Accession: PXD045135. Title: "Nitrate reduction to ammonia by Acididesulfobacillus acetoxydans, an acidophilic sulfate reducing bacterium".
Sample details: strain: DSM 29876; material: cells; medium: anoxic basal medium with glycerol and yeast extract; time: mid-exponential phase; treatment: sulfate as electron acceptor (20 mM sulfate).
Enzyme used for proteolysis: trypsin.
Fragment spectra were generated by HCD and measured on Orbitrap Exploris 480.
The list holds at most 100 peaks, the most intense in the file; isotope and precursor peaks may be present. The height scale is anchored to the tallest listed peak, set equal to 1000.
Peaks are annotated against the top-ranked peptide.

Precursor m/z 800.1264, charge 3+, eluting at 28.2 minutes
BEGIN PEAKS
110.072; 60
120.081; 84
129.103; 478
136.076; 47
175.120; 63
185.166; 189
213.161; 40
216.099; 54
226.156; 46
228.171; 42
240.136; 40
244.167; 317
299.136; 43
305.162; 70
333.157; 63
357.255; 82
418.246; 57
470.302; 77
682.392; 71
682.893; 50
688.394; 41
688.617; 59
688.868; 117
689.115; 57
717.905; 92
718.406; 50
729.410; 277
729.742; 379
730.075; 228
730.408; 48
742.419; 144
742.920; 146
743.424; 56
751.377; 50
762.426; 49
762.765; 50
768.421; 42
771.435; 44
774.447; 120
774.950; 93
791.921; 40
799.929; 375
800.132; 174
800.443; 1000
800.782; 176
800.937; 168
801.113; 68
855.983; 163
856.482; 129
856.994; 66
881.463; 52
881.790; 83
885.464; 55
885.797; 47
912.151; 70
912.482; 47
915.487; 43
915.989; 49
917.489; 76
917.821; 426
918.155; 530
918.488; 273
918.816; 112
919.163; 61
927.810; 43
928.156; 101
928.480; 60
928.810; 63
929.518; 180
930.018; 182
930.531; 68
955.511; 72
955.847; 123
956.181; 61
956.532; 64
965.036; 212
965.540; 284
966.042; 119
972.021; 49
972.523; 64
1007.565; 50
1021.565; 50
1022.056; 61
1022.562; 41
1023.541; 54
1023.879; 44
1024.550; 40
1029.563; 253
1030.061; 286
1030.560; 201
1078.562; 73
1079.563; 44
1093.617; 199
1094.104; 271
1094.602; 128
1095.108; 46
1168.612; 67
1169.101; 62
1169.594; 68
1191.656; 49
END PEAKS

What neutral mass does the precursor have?
A neutral mass of 2397.357 Da follows from (m/z − 1.00728) × 3.

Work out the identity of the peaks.
mz,ion
244.17,y2
357.26,y3
682.39,y14^2
717.91,y15^2
774.45,y16^2
855.98,y17^2
929.52,y18^2
965.04,y19^2
1029.56,y20^2
1093.62,y21^2
729.41,y21^3
762.43,y22^3
213.16,b2
470.30,b4
688.39,b6
1021.57,b20^2
129.10,y1-18
226.16,y2-18
418.25,y8-17^2
956.53,y19-17^2
185.17,a2
216.10,int AGS
120.08,immonium F
136.08,immonium Y
682.89,y14^2 iso1
718.41,y15^2 iso1
729.74,y21^3 iso1
730.08,y21^3 iso2
730.41,y21^3 iso3
762.77,y22^3 iso1
774.95,y16^2 iso1
856.48,y17^2 iso1
930.02,y18^2 iso1
965.54,y19^2 iso1
966.04,y19^2 iso2
1030.06,y20^2 iso1
1030.56,y20^2 iso2

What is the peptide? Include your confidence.
IVKEAFYIAGSGRPGPVAIDLPK - 0.99